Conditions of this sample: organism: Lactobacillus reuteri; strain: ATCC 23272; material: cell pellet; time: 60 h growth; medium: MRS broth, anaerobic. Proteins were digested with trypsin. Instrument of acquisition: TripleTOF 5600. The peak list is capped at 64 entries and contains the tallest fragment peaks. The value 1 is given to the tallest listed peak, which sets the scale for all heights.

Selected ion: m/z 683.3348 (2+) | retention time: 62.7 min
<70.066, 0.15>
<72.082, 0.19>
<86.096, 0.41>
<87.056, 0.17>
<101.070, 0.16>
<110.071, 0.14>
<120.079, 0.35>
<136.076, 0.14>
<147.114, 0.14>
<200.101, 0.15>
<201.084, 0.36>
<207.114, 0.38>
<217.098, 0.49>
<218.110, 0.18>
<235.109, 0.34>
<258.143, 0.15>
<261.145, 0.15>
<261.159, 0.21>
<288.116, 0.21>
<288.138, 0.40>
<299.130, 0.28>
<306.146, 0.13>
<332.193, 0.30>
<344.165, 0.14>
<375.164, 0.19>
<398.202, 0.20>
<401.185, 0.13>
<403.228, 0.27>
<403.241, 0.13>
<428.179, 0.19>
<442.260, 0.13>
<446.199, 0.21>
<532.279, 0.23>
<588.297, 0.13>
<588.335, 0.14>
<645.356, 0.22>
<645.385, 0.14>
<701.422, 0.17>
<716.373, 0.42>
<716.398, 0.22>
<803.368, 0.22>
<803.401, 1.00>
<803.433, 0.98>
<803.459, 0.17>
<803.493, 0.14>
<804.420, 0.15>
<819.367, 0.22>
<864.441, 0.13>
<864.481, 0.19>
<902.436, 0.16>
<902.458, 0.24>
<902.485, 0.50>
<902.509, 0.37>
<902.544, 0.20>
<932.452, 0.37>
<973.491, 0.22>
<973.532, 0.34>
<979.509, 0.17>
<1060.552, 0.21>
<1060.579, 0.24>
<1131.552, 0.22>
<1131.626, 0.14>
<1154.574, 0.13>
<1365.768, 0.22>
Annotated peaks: 147.114 (y1+ +K), 261.159 (y3+ +GG), 332.193 (y4+ +A), 403.228 (y5+ +A), 532.279 (y6+ +E), 645.356 (y7+ +I), 716.398 (y8+ +A), 803.433 (y9+ +S), 902.485 (y10+ +V), 973.532 (y11+ +A), 1060.552 (y12+ +S), 1131.626 (y13+ +A), 235.109 (b2+ +FS), 306.146 (b3+ +A), 217.098 (b2-H2O+), 288.138 (b3-H2O+), 375.164 (b4-H2O+), 446.199 (b5-H2O+), 207.114 (a2+), 200.101 (int. AAG), 201.084 (int. EA), 258.143 (int. SAV), 72.082 (imm V), 86.096 (imm L/I), 120.079 (imm F)
What it could be:
1. FSASAVSAIEAAGGK (prob. 0.99)
Modifications: none; Molecular formula: C59H96N16O21; Precursor mass error: -28.2 ppm; Intensity explained: 48%; Bonds covered: 12 of 14; Protein: Large ribosomal subunit protein uL15 (rplO, A5VLI6); Position in protein: 126-140; Protein's organism: Limosilactobacillus reuteri; Observed mass: 1364.655 Da
Likely interfering peptide: NGNTDYLDNVIK (2+), giving 588.335 (y5+), 701.422 (y6+), 864.481 (y7+), 979.509 (y8+)